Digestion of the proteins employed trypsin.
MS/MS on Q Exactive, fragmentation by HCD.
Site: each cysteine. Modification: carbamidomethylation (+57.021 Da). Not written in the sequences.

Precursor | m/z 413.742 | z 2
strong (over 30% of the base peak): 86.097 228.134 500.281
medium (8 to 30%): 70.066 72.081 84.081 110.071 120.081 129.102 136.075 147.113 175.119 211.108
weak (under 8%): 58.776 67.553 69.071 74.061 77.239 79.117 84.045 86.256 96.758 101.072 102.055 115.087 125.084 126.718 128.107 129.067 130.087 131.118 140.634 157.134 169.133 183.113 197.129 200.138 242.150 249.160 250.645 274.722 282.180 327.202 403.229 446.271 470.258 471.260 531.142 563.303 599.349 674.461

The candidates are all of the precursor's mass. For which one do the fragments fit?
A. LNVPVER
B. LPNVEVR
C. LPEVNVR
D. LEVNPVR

A.

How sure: 0.90
Annotated peaks: y1 175.119, y3 403.229, y4 500.281, y4(2+) 250.645, y5 599.349, b2 228.134, b3 327.202, b2-NH3 211.108, a2 200.138, internal VP-CO 169.133, internal VP 197.129, Imm-P 70.066, Imm-V 72.081, Imm-E-H2O 84.045, Imm-L/I 86.097, Imm-E 102.055